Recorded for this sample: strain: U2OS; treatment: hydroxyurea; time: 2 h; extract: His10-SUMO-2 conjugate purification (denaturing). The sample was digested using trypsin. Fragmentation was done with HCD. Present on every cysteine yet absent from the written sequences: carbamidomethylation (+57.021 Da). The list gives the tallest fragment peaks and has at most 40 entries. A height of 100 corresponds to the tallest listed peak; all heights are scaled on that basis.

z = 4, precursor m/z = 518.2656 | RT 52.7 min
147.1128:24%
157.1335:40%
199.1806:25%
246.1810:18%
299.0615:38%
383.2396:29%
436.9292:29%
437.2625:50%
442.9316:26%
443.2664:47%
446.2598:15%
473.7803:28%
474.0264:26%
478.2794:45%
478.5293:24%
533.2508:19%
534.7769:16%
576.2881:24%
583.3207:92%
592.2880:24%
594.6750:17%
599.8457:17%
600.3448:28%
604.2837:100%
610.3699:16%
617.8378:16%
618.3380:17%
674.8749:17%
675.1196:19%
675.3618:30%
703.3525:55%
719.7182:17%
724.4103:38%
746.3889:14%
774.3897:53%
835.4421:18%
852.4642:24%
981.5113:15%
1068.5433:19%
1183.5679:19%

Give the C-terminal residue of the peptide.
Lysine, symbol K.

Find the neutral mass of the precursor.
It is 2069.033 Da, since (m/z − 1.00728) × 4 gives that value.

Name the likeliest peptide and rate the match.
1. DNRFAVALDSEQNNIHVK (99%)

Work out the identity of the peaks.
| m/z | ion |
|---|---|
| 147.1128 | y1 |
| 246.1810 | y2 |
| 383.2396 | y3 |
| 610.3699 | y5 |
| 724.4103 | y6 |
| 852.4642 | y7 |
| 981.5113 | y8 |
| 1068.5433 | y9 |
| 534.7769 | y9^2 |
| 1183.5679 | y10 |
| 592.2880 | y10^2 |
| 533.2508 | b4 |
| 604.2837 | b5 |
| 703.3525 | b6 |
| 774.3897 | b7 |
| 835.4421 | y7-NH3 |
| 576.2881 | a5 |
| 675.3618 | a6 |

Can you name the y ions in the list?
y1, y2, y3, y5, y6, y7, y8, y9 and y10.

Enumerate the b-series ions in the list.
b4, b5, b6 and b7.

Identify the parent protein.
Transcription elongation factor SPT5 (SUPT5H, O00267), residues 580 to 597.

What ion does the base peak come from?
You are looking at b5 at m/z 604.2837, which corresponds to the first 5 residues (DNRFA), charge 1+.